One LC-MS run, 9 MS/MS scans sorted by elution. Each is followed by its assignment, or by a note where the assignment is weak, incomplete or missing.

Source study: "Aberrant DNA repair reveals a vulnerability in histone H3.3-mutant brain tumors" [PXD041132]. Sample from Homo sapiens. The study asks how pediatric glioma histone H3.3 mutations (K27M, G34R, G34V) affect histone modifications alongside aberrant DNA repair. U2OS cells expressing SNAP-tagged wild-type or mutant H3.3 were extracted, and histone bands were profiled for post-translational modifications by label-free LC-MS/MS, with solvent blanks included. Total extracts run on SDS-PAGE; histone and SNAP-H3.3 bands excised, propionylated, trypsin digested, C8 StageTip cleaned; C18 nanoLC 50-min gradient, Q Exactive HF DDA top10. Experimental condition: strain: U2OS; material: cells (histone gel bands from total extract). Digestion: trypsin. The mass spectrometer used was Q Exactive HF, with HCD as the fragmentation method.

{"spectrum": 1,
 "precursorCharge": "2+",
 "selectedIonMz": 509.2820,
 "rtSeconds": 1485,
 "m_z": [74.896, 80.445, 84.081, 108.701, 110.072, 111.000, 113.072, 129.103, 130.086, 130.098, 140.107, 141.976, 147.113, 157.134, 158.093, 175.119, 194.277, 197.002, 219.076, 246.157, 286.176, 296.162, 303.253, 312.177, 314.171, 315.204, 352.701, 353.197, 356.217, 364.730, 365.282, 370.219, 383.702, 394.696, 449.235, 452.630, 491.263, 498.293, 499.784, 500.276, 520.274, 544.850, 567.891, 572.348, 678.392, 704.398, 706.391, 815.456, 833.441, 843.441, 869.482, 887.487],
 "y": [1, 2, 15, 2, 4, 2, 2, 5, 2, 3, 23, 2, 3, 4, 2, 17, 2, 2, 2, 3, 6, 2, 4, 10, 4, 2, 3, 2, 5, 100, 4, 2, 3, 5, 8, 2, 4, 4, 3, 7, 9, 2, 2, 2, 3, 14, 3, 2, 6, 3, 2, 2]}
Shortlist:
1. K(prop)EK(prop)AHHR | tentative, 55%
2. (prop)-KEK(prop)AHHR | doubtful, 35%
Fragment annotation for the first candidate:
y1: 175.119
y2: 312.177
y3: 449.235
y4: 520.274
y5: 704.398
y5^2: 352.701
y6: 833.441
b2: 314.171
b3: 498.293
b5: 706.391
b6: 843.441
y1-17: 158.093
b2-18: 296.162
a1: 157.134
a2: 286.176
a5: 678.392
a6: 815.456
parent-18^2: 500.276
imm(H): 110.072

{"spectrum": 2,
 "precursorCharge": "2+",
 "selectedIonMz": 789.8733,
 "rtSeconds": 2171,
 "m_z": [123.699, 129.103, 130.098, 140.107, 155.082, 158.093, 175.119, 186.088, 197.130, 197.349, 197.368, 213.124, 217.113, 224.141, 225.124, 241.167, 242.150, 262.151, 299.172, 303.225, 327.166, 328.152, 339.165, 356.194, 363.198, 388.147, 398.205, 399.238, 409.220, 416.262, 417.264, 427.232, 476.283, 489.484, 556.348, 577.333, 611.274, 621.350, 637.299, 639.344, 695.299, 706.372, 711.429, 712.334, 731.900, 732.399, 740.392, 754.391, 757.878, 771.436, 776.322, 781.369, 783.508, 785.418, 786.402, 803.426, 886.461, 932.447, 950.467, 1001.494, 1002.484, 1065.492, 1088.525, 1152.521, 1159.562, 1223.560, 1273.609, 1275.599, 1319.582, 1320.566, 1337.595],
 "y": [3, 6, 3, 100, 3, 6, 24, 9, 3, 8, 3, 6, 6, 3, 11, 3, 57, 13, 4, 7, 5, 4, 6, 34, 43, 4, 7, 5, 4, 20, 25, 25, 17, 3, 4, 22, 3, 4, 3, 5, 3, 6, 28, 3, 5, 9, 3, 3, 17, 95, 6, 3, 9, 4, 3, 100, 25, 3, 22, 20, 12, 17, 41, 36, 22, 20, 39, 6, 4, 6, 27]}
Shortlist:
1. GK(prop)NASDM(ox)PETITSR | fairly confident, 90%
Mods: propionylation on K2 and oxidation on M7
Fragment annotation:
y1: 175.119
y2: 262.151
y3: 363.198
y4: 476.283
y5: 577.333
y6: 706.372
y7: 803.426
y8: 950.467
y9: 1065.492
y10: 1152.521
y11: 1223.560
y12: 1337.595
b2: 242.150
b3: 356.194
b4: 427.232
b7: 776.322
y1-17: 158.093
y7-18: 785.418
y7-17: 786.402
y8-64: 886.461
y8-18: 932.447
y9-64: 1001.494
y10-64: 1088.525
y11-64: 1159.562
y12-64: 1273.609
y12-18: 1319.582
y12-17: 1320.566
b2-18: 224.141
b2-17: 225.124
b3-17: 339.165
b4-18: 409.220
b6-18: 611.274
a4: 399.238
parent-64^2: 757.878
parent-17^2: 781.369
internal NA: 186.088
internal K(prop)N: 299.172
internal PET: 328.152
internal NASD: 388.147

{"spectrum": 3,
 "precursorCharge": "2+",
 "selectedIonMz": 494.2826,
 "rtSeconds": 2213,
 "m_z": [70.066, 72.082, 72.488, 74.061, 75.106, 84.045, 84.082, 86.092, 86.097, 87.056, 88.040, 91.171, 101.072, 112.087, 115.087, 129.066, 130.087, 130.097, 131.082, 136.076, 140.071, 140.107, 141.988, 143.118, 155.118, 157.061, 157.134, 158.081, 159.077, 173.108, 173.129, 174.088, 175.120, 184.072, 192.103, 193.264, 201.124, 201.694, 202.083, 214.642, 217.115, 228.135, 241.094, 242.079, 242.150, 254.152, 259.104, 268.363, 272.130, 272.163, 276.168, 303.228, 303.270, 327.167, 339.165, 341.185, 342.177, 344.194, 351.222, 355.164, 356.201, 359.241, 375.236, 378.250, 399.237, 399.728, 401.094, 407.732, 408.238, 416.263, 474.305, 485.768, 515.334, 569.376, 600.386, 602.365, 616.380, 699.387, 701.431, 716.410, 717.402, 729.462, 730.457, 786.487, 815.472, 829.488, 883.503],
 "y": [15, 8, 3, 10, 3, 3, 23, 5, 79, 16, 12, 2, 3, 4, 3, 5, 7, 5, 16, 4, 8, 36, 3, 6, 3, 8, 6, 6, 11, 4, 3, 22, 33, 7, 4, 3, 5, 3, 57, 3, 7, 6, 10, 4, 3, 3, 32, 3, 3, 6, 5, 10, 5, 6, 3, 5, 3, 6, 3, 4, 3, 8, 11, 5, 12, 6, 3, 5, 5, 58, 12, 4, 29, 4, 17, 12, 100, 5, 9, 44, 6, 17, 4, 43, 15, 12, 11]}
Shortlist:
1. NSGITVGK(prop)R | fairly confident, 90%
Mods: propionylation on K8
Fragment annotation:
y1: 175.120
y2: 359.241
y3: 416.263
y4: 515.334
y5: 616.380
y6: 729.462
y7: 786.487
b2: 202.083
b3: 259.104
y3-17: 399.237
b2-18: 184.072
b3-18: 241.094
b3-17: 242.079
b4-17: 355.164
a1: 87.056
a2: 174.088
parent-17^2: 485.768
internal TV-28: 173.129
internal TV: 201.124
internal GK(prop): 242.150
internal GIT-18: 254.152
internal GIT: 272.163
imm(V): 72.082
imm(T): 74.061
imm(L/I): 86.097
imm(R-17): 112.087

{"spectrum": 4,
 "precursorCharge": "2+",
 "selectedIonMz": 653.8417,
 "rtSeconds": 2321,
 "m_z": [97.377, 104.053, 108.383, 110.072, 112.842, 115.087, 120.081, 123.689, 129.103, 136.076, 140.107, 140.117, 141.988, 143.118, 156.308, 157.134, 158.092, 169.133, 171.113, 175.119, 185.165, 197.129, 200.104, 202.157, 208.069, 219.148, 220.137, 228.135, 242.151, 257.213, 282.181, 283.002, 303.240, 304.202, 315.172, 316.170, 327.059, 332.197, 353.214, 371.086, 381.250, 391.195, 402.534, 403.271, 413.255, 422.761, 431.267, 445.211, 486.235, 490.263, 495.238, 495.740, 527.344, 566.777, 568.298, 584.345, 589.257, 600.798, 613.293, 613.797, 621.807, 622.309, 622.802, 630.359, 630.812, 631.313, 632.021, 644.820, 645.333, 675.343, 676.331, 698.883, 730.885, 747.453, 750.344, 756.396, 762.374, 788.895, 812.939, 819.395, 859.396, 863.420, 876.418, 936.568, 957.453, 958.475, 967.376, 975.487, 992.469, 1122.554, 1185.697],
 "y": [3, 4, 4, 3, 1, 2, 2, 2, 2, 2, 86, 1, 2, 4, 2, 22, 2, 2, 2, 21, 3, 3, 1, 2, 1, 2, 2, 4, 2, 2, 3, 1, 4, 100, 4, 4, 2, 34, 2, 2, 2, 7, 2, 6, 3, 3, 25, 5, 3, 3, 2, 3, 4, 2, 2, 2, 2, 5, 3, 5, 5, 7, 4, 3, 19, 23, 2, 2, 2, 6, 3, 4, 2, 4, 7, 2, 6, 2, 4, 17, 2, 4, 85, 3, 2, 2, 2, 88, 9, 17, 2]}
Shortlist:
1. K(prop)FVGGSGQVSER | fairly confident, 90%
Mods: propionylation on K1
Fragment annotation:
y1: 175.119
y3: 391.195
y4: 490.263
y6: 675.343
y7: 762.374
y8: 819.395
y9: 876.418
y10: 975.487
y11: 1122.554
b2: 332.197
b3: 431.267
y1-17: 158.092
y9-17: 859.396
b2-17: 315.172
b3-18: 413.255
a1: 157.134
a2: 304.202
a3: 403.271
parent-17^2: 645.333
internal QV: 228.135
imm(F): 120.081

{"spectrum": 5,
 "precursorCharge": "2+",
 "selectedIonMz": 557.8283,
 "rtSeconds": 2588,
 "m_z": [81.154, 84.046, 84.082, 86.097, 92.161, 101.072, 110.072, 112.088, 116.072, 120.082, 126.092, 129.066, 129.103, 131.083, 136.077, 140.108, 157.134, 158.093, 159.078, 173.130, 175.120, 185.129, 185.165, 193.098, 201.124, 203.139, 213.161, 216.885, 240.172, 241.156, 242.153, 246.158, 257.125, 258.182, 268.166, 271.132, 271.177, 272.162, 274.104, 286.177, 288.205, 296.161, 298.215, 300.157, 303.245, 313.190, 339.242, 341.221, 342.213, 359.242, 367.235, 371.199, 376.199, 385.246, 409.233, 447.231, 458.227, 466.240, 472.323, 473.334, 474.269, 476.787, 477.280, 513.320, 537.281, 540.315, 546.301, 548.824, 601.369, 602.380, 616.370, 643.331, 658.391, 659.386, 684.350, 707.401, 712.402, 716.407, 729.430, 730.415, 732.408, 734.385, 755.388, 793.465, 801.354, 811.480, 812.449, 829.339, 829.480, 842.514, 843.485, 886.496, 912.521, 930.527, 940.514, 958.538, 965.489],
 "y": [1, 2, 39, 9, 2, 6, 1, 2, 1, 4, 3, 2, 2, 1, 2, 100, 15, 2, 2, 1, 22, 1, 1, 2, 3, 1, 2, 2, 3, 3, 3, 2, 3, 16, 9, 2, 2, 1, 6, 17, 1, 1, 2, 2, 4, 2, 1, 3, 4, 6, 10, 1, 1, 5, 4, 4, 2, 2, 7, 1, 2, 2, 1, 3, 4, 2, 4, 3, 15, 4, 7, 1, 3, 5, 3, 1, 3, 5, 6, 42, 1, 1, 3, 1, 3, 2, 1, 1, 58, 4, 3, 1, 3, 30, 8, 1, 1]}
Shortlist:
1. K(prop)TVEEIK(prop)R | fairly confident, 90%
Mods: propionylation on K1 and propionylation on K7
Fragment annotation:
y1: 175.120
y2: 359.242
y3: 472.323
y4: 601.369
y5: 730.415
y6: 829.480
y7: 930.527
b2: 286.177
b3: 385.246
b5: 643.331
y1-17: 158.093
y2-17: 342.213
y5-18: 712.402
y6-17: 812.449
y7-18: 912.521
b2-18: 268.166
b3-18: 367.235
a1: 157.134
a2: 258.182
parent-18^2: 548.824
internal TV-28: 173.130
internal TV: 201.124
internal IK(prop): 298.215
imm(E-18): 84.046
imm(L/I): 86.097
imm(R-17): 112.088

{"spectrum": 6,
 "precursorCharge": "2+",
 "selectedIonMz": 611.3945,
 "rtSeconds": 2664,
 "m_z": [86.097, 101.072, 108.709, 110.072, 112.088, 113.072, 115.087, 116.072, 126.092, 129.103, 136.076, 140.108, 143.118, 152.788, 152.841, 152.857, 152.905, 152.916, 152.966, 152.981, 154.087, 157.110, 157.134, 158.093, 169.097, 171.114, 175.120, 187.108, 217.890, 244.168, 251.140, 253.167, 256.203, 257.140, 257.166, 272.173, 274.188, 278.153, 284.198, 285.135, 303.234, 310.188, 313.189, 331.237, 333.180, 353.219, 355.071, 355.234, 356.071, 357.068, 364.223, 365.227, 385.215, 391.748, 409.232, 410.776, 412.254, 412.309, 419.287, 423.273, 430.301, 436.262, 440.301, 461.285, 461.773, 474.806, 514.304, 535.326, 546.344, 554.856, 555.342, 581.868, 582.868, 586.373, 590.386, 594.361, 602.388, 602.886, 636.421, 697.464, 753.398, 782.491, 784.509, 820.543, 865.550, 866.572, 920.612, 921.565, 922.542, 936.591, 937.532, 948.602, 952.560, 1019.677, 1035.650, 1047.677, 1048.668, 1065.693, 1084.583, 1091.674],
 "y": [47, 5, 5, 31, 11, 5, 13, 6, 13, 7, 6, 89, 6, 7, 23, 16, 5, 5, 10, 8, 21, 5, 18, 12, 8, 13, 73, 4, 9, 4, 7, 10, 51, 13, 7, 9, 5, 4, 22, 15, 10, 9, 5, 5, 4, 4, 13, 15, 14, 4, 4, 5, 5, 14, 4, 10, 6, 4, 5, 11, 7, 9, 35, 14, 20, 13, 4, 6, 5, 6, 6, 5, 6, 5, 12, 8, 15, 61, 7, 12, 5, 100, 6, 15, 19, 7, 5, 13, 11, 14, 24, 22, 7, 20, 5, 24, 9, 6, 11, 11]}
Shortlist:
1. LGLRPVK(prop)QVR | fairly confident, 90%
Mods: propionylation on K7
Fragment annotation:
y1: 175.120
y2: 274.188
y4: 586.373
y6: 782.491
y6^2: 391.748
y9^2: 554.856
b2: 171.114
b3: 284.198
b4: 440.301
b6: 636.421
b7: 820.543
b7^2: 410.776
b8: 948.602
b8^2: 474.806
b9: 1047.677
y1-18: 157.110
y1-17: 158.093
y7-17: 921.565
y7-17^2: 461.285
y9-17: 1091.674
y9-17^2: 546.344
b4-17: 423.273
a2: 143.118
a3: 256.203
a8: 920.612
a9: 1019.677
parent-18^2: 602.388
parent-17^2: 602.886
internal K(prop)Q: 313.189
internal VK(prop)Q: 412.254
imm(L/I): 86.097
imm(Q): 101.072
imm(R-17): 112.088

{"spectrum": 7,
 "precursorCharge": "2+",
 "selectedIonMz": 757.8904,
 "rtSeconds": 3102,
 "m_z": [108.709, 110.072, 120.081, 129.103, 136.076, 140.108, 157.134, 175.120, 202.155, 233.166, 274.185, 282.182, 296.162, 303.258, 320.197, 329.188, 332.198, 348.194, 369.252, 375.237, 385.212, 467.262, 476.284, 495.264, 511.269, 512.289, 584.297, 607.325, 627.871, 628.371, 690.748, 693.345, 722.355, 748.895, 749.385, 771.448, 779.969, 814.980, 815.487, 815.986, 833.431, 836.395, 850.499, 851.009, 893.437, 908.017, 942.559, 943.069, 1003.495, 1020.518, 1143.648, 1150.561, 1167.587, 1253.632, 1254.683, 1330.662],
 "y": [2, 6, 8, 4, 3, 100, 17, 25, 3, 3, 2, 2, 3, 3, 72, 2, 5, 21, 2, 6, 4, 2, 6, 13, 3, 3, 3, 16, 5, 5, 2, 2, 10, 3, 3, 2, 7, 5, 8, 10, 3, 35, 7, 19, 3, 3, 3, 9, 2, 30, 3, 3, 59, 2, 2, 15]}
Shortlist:
1. K(prop)YFK(prop)NDMTTVR | fairly confident, 90%
Mods: propionylation on K1 and propionylation on K4
Fragment annotation:
y1: 175.120
y2: 274.185
y3: 375.237
y4: 476.284
y5: 607.325
y6: 722.355
y7: 836.395
y8: 1020.518
y9: 1167.587
y9^2: 584.297
y10: 1330.662
b2: 348.194
b3: 495.264
y8-17: 1003.495
y9-17: 1150.561
a1: 157.134
a2: 320.197
a3: 467.262
internal FK(prop): 332.198
imm(F): 120.081
imm(Y): 136.076

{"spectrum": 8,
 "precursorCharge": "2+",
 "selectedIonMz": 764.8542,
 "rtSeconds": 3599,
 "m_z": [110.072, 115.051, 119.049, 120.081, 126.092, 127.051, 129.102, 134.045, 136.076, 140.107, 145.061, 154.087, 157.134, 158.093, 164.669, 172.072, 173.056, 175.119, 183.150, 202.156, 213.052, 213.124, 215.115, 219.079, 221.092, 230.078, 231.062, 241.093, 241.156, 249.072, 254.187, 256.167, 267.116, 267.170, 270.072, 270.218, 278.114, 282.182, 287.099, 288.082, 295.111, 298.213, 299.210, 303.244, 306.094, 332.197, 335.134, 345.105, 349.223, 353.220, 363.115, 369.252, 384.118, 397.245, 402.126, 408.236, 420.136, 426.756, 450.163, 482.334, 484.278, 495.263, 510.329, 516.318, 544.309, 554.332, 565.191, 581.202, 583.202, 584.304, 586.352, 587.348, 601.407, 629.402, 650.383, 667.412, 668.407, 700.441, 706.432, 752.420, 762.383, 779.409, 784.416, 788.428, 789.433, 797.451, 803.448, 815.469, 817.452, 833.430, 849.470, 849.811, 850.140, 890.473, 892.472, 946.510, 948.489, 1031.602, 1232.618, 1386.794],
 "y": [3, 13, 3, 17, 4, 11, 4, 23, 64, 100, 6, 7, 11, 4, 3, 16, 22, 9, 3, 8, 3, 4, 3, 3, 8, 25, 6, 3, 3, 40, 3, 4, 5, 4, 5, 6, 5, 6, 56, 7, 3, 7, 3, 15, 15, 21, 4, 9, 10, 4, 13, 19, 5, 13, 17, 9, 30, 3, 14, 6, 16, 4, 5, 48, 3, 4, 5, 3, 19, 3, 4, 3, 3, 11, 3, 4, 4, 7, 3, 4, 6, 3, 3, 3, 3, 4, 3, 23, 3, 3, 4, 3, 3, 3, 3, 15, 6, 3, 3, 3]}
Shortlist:
1. FK(prop)K(prop)LADMYGGGDD | fairly confident, 90%
Mods: propionylation on K2 and propionylation on K3
Fragment annotation:
y1: 134.045
y2: 249.072
y3: 306.094
y4: 363.115
y5: 420.136
y6: 583.202
b2: 332.197
b3: 516.318
b4: 629.402
b5: 700.441
b6: 815.469
b6^2: 408.236
b7: 946.510
y2-18: 231.062
y3-18: 288.082
y4-18: 345.105
y5-18: 402.126
y6-18: 565.191
b6-18: 797.451
a4: 601.407
internal GG: 115.051
internal GD-28: 145.061
internal GGG: 172.072
internal GD: 173.056
internal YG: 221.092
internal GGD: 230.078
internal MY-28: 267.116
internal K(prop)L-28: 270.218
internal YGG: 278.114
internal GGGD: 287.099
internal MY: 295.111
internal K(prop)L: 298.213
internal YGGG: 335.134
internal K(prop)K(prop): 369.252
internal K(prop)K(prop)L: 482.334
internal K(prop)LAD: 484.278
imm(F): 120.081
imm(Y): 136.076

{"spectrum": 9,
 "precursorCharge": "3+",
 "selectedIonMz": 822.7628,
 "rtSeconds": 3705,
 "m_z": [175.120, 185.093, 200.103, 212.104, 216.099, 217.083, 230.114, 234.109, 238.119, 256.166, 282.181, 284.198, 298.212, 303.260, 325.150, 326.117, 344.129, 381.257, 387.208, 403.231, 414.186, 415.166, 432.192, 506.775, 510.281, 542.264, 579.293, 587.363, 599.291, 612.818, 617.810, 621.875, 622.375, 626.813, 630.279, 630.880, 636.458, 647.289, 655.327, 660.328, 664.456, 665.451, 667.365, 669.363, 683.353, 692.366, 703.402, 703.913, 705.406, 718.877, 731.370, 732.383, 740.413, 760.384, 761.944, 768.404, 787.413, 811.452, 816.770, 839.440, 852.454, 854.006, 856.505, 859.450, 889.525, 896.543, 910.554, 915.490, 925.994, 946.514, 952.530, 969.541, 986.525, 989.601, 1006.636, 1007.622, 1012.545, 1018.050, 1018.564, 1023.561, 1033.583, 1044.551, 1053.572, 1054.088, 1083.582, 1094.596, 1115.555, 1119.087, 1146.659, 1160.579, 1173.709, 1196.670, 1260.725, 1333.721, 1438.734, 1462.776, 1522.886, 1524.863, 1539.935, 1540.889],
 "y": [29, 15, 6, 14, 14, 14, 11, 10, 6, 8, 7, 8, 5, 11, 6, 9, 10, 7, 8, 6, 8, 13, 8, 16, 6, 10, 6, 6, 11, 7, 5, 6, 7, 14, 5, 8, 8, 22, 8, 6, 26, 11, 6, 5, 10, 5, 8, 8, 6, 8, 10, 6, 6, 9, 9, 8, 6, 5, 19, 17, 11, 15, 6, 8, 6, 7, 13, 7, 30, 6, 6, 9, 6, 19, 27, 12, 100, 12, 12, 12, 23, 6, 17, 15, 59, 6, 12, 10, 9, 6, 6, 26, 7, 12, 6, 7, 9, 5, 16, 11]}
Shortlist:
1. QTMAK(prop)FLQEHLAPK(prop)AQEIDR | fairly confident, 90%
Mods: propionylation on K5 and propionylation on K14
Fragment annotation:
y1: 175.120
y3: 403.231
y5: 660.328
y6: 731.370
y7: 915.490
y8: 1012.545
y8^2: 506.775
y9: 1083.582
y10: 1196.670
y11: 1333.721
y11^2: 667.365
y12: 1462.776
y14^2: 852.454
y15^2: 925.994
y16^2: 1018.050
y17^2: 1053.572
y18^2: 1119.087
b2: 230.114
b4: 432.192
b11^2: 692.366
b2-18: 212.104
b3-17: 344.129
b4-18: 414.186
b4-17: 415.166
b5-17: 599.291
b8-18: 986.525
b9-18: 1115.555
b10-18^2: 626.813
b11-18^2: 683.353
b12-18^2: 718.877
parent-18^3: 816.770
internal AQ: 200.103
internal AK(prop): 256.166
internal PK(prop): 282.181
internal MAK(prop): 387.208